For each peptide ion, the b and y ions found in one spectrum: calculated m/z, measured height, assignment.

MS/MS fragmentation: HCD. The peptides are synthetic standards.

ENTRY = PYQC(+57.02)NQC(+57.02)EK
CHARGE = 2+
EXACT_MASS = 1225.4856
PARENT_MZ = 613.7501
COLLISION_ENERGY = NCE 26
# m/z,Int.,label
147.113,8,y1
261.123,54,b2
389.182,40,b3
678.288,10,y5
838.318,76,y6
966.377,100,y7
1129.440,41,y8
//

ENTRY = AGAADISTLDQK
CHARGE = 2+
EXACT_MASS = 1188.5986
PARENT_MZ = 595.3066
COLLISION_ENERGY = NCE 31
# m/z,Int.,label
129.066,30,b2
147.113,22,y1
200.103,68,b3
271.140,18,b4
275.171,27,y2
386.167,30,b5
390.198,22,y3
499.251,8,b6
503.282,11,y4
586.283,16,b7
604.330,23,y5
691.362,100,y6
804.446,48,y7
919.473,68,y8
990.510,38,y9
1061.547,7,y10
1118.569,5,y11
//

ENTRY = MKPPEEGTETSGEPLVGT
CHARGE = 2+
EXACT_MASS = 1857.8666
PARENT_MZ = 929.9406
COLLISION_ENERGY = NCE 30
# m/z,Int.,label
120.066,5,y1
177.087,6,y2
260.143,43,b2
276.155,14,y3
357.195,6,b3
389.239,2,y4
486.292,56,y5
500.226,2,b9²⁺
583.291,7,b5
687.298,11,b13²⁺
712.333,16,b6
735.824,32,b14²⁺
769.355,6,b7
792.367,9,b15²⁺
841.901,4,b16²⁺
870.403,5,b8
870.411,5,b17²⁺
999.445,10,b9
1100.493,11,b10
1187.525,13,b11
1244.546,10,b12
1373.589,100,b13
1405.633,2,y14
1583.726,16,b15
1599.738,11,y16
//

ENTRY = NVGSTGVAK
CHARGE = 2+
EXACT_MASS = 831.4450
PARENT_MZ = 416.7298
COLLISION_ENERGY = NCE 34
# m/z,Int.,label
147.113,33,y1
214.119,16,b2
218.150,46,y2
374.240,10,y4
475.287,14,y5
562.320,12,y6
619.341,100,y7
//

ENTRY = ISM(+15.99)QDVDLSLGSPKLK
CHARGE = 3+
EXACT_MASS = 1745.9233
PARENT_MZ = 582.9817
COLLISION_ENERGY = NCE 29
# m/z,Int.,label
147.113,8,y1
201.123,21,b2
260.197,5,y2
286.692,2,y5²⁺
315.203,1,y6²⁺
348.159,1,b3
371.745,15,y7²⁺
415.261,11,y8²⁺
471.803,5,y9²⁺
476.217,5,b4
485.345,28,y4
529.316,14,y10²⁺
572.377,14,y5
578.850,6,y11²⁺
591.244,13,b5
629.398,100,y6
636.364,12,y12²⁺
690.313,8,b6
700.393,20,y13²⁺
742.482,32,y7
773.911,23,y14²⁺
805.340,39,b7
817.427,58,y15²⁺
829.514,44,y8
918.424,5,b8
942.598,8,y9
1005.456,4,b9
1057.625,15,y10
1156.694,4,y11
1271.721,4,y12
1399.779,1,y13
//

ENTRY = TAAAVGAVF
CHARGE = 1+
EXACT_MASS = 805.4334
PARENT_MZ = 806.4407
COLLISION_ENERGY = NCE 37
# m/z,Int.,label
166.086,2,y1
173.092,34,b2
244.129,100,b3
265.155,6,y2
315.166,51,b4
414.235,5,b5
471.256,11,b6
542.293,4,b7
641.362,1,b8
//

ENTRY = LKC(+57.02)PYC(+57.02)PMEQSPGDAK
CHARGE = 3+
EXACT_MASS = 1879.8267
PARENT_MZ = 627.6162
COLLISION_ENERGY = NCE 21
# m/z,Int.,label
147.113,4,y1
218.150,19,y2
242.186,35,b2
244.129,2,y5²⁺
287.645,5,y6²⁺
351.674,3,y7²⁺
402.217,13,b3
411.685,38,b6²⁺
416.196,10,y8²⁺
460.212,19,b7²⁺
487.251,33,y5
525.732,30,b8²⁺
530.242,100,y10²⁺
574.283,46,y6
590.253,43,b9²⁺
610.258,30,y11²⁺
654.283,17,b10²⁺
662.333,16,b5
697.799,17,b11²⁺
702.342,42,y7
740.316,26,y13²⁺
820.331,79,y14²⁺
822.364,49,b6
831.384,55,y8
884.379,8,y15²⁺
962.425,9,y9
1050.457,8,b8
1059.478,43,y10
1179.500,6,b9
//

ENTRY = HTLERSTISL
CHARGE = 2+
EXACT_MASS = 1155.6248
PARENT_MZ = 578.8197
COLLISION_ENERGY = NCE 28
# m/z,Int.,label
110.071,93,imm. H
132.102,7,y1
219.134,27,y2
239.114,49,b2
332.218,2,y3
352.198,2,b3
362.690,1,b6²⁺
413.214,17,b7²⁺
469.756,36,b8²⁺
481.241,2,b4
513.272,55,b9²⁺
637.342,2,b5
676.399,7,y6
724.374,1,b6
805.441,18,y7
825.421,8,b7
918.525,83,y8
938.505,17,b8
1019.573,100,y9
1025.537,4,b9
//

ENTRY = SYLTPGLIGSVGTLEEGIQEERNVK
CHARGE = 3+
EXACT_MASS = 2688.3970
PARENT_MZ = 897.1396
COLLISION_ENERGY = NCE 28
# m/z,Int.,label
147.113,1,y1
251.103,32,b2
364.187,22,b3
465.234,20,b4
516.325,1,y4
536.791,1,y9²⁺
562.287,1,b5
601.312,1,y10²⁺
645.368,2,y5
665.833,1,y11²⁺
722.376,1,y12²⁺
732.393,2,b7
774.410,1,y6
801.410,4,y14²⁺
845.477,1,b8
850.944,2,y15²⁺
894.460,4,y16²⁺
902.469,2,y7
922.971,24,y17²⁺
979.513,14,y18²⁺
1015.553,1,y8
1036.055,3,y19²⁺
1064.566,9,y20²⁺
1072.575,3,y9
1113.092,100,y21²⁺
1163.616,16,y22²⁺
1201.617,2,y10
1220.158,6,y23²⁺
1330.660,1,y11
1443.744,1,y12
1601.813,3,y14
1844.935,1,y17
//

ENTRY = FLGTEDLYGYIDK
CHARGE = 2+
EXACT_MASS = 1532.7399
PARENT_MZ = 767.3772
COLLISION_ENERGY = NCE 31
# m/z,Int.,label
147.113,6,y1
261.160,36,b2
262.140,18,y2
318.181,9,b3
375.224,13,y3
419.229,2,b4
538.287,9,y4
548.271,1,b5
595.309,33,y5
608.790,1,y10²⁺
663.298,2,b6
693.843,1,y12²⁺
758.372,37,y6
776.383,1,b7
871.456,17,y7
939.446,1,b8
986.483,25,y8
996.467,1,b9
1115.526,22,y9
1216.573,12,y10
1273.595,100,y11
1386.679,5,y12
//

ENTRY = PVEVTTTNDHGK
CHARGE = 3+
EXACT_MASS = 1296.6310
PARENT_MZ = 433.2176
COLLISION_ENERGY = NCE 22
# m/z,Int.,label
171.100,3,y3²⁺
197.128,34,b2
204.134,5,y2
285.635,12,y5²⁺
326.171,19,b3
336.159,23,y6²⁺
341.193,9,y3
386.683,18,y7²⁺
425.239,24,b4
437.207,23,y8²⁺
456.220,12,y4
486.741,18,y9²⁺
526.287,13,b5
547.759,6,b10²⁺
551.262,100,y10²⁺
570.263,45,y5
600.796,56,y11²⁺
627.335,8,b6
671.311,36,y6
772.358,19,y7
873.406,17,y8
//